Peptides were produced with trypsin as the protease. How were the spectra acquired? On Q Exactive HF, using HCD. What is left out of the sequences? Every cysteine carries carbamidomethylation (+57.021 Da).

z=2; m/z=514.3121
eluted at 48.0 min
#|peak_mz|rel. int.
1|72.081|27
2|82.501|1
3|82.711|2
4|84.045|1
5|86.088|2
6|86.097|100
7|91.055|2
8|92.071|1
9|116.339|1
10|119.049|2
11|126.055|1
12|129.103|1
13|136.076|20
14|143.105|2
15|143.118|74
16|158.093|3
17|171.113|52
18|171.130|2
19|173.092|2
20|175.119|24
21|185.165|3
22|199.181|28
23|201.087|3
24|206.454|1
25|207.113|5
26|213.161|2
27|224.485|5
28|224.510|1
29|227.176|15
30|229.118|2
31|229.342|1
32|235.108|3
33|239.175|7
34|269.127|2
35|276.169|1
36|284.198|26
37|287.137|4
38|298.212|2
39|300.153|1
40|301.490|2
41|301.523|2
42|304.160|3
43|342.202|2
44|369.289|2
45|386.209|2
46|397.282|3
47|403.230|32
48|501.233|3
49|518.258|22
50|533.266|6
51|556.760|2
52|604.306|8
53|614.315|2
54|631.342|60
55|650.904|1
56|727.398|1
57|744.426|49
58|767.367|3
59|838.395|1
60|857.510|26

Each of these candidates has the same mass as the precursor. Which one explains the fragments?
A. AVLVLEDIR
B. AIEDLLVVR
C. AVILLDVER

Option: C; peptide: AVILLDVER.

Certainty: 99%
Matched peaks: 175.119 y1 +R, 304.160 y2 +E, 403.230 y3 +V, 518.258 y4 +D, 631.342 y5 +L, 744.426 y6 +L, 857.510 y7 +I, 171.113 b2 +AV, 284.198 b3 +I, 397.282 b4 +L, 158.093 y1-NH3, 287.137 y2-NH3, 501.233 y4-NH3, 614.315 y5-NH3, 727.398 y6-NH3, 143.118 a2, 369.289 a4, 185.165 VI-CO internal, 199.181 IL-CO internal, 213.161 VI internal, 227.176 IL internal, 229.118 LD internal, 342.202 LLD internal, 72.081 immonium V, 84.045 immonium E-H2O, 86.097 immonium L/I
Looks chimeric with: GLEAVAYAYAEQTR (3+, m/z 514.59): 276.169 y2, 300.153 b3, 533.266 y4, 604.306 y5, 767.367 y6